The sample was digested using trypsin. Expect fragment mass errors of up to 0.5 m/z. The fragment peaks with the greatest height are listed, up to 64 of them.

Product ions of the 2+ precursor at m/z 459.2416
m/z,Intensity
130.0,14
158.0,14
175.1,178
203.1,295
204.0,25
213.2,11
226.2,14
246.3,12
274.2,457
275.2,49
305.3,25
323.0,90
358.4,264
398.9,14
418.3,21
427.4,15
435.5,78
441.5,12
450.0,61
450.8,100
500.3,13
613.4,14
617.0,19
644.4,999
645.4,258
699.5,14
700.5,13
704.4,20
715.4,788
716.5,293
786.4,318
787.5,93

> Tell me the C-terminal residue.
K, lysine.

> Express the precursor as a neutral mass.
The expression (m/z − 1.00728) × 2 evaluates to 916.469 Da.

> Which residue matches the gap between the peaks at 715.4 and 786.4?
They sit 71.0 apart, and that matches alanine (A) (residue mass 71.0).

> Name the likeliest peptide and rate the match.
MAAPEISAK 99%

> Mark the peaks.
y3 at 305.3; y4 at 418.3; y6 at 644.4; y6++ at 323.0; y7 at 715.4; y7++ at 358.4; y8 at 786.4; b2 at 203.1; a2 at 175.1; b3 or y5++ at 274.2; y6 isotope at 645.4; y7 isotope at 716.5; y8 isotope at 787.5